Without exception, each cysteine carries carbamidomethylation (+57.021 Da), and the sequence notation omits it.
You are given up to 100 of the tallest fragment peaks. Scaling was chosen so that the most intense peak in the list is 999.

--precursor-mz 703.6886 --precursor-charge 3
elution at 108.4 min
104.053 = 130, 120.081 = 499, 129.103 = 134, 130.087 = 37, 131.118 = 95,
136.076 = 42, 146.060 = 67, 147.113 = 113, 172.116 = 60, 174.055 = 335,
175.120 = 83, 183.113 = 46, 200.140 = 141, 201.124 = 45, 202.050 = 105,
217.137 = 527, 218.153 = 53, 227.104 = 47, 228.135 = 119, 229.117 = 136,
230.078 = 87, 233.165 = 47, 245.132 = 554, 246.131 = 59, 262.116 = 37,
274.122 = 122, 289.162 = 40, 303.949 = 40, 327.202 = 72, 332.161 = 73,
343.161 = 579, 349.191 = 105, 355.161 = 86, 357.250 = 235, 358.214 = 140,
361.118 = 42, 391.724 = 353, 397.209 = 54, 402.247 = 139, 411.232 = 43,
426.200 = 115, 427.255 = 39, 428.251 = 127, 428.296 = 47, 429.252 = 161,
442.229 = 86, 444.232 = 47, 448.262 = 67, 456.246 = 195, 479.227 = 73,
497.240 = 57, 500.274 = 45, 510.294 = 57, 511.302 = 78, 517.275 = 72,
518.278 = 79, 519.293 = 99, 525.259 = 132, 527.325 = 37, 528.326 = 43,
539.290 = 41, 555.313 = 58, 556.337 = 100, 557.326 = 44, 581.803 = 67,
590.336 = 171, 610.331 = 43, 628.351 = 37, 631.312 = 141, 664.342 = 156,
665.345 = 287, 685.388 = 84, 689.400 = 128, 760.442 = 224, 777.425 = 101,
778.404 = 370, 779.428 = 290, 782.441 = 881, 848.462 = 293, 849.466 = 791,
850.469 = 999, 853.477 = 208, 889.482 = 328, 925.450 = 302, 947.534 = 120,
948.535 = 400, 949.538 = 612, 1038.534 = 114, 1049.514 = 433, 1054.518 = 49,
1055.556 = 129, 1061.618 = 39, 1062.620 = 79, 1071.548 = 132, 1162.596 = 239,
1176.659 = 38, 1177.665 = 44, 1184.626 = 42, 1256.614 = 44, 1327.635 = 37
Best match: VNMWRM[+15.9949]LLCEAVAAVMAK [60%]; VNM[+15.9949]WRMLLCEAVAAVMAK [40%]
Taxon: Mus musculus; Measured neutral mass: 2108.044 Da
Peak assignments, assuming the first: 147.11: y1, 218.15: y2, 349.19: y3, 448.26: y4, 519.29: y5, 590.34: y6, 689.40: y7, 760.44: y8, 889.48: y9, 1049.51: y10, 525.26: y10^2, 1162.60: y11, 581.80: y11^2, 129.10: y1-H2O, 130.09: y1-NH3, 200.14: y2-H2O, 201.12: y2-NH3, 332.16: y3-NH3, 104.05: imm M

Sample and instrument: The material is from Mus musculus. Sample conditions: genotype: wild type; health: healthy. Digestion was done with trypsin. Data were collected with HCD fragmentation on Q Exactive HF-X.